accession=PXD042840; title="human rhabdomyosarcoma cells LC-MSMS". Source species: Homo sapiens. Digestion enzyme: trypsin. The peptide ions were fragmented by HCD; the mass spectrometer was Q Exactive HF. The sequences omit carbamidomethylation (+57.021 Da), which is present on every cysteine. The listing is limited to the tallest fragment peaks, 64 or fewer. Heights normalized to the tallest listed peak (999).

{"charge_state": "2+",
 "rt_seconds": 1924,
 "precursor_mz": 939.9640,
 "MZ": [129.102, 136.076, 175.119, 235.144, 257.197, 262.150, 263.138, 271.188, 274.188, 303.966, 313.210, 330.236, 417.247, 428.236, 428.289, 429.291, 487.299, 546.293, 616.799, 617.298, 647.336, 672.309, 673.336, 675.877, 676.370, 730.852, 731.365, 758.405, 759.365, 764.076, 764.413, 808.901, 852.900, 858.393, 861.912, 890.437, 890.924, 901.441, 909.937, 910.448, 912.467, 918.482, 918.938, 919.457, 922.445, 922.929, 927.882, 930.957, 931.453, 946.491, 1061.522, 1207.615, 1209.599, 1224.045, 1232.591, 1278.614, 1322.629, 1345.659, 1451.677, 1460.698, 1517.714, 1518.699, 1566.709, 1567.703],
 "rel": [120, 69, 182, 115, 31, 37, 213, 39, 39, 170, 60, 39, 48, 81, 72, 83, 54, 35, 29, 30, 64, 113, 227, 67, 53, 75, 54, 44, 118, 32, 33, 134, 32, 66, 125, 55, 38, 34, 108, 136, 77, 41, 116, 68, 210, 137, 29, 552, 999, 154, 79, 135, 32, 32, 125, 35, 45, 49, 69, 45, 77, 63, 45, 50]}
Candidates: {"RRDEDMLYSPELAQR": 0.99}
PTMs: none; Error: +4.3 ppm; Explained intensity: 41%; Bond coverage: 7 of 14; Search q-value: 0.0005; Source protein: WW domain-binding protein 11 (WBP11, Q9Y2W2); Residues: 229-243; Taxon: Homo sapiens; Observed mass: 1877.913 Da; Order taken from the database: M6-E11, L12-Q14
Peaks accounted for: 175.12 = y1 | 487.30 = y4 | 1207.62 = y10 | 1322.63 = y11 | 1451.68 = y12 | 1566.71 = y13 | 861.91 = y14++ | 313.21 = b2 | 428.24 = b3 | 672.31 = b5 | 852.90 = b14++ | 930.96 = parent-H2O++ | 931.45 = parent-NH3++ | 136.08 = immonium Y | 1567.70 = y13 13C